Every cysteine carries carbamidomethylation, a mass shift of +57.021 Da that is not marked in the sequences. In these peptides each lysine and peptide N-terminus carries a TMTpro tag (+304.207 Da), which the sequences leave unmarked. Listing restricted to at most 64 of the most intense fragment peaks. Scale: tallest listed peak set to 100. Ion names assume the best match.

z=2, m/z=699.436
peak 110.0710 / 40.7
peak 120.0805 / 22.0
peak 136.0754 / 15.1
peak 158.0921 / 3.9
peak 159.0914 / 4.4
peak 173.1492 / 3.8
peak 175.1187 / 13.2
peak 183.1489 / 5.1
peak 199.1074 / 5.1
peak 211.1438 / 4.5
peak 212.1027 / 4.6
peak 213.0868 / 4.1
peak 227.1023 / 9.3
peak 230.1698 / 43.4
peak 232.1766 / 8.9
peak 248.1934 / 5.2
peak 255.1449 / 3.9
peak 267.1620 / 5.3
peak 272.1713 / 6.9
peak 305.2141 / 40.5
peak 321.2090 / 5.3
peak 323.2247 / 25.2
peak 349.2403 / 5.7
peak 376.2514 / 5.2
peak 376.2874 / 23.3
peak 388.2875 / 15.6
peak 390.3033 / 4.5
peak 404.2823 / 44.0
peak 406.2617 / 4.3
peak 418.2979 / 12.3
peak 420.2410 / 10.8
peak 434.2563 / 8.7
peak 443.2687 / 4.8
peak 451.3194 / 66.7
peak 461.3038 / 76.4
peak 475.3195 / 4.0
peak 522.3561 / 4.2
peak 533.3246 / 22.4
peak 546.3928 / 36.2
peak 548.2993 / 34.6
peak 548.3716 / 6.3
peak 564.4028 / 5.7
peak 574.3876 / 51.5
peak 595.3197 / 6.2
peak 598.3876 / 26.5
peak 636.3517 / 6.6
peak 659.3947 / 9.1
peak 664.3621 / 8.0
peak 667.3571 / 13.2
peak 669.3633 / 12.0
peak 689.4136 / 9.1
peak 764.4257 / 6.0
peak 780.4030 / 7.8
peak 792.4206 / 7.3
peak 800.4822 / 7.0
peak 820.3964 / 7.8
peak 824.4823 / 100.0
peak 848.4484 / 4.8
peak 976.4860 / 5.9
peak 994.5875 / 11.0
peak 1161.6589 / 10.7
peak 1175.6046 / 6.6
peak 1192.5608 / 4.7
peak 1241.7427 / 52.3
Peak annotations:
y4	824.4823
b2	461.3038
y1	451.3194
b3	574.3876
b1	404.2823
cleaved tag	305.2141
a3	546.3928
y2	598.3876
a1	376.2874
immonium F	120.0805
y6	994.5875
int. PE	227.1023
b5	800.4822
int. PE-CO	199.1074
int. IP-CO	183.1489
int. IP	211.1438
Assignment: VGIPEFK (confidence 95%)
Modified residues: only the fixed ones
Calculated mass: 1396.8575 Da
Matched intensity: 50%
Cleavages seen: 5 of 6
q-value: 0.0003
Protein's organism: Mus musculus
Neutral mass: 1396.857 Da
Order not fixed by the main ion series: P4-E5

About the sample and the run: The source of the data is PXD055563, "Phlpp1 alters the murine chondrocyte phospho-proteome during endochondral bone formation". In terms of species, the sample is from Mus musculus. Sample conditions: material: chondrocytes; extract: total protein (unenriched); fraction: 01. The digestion used trypsin. Note that the instrument was Orbitrap Fusion Lumos.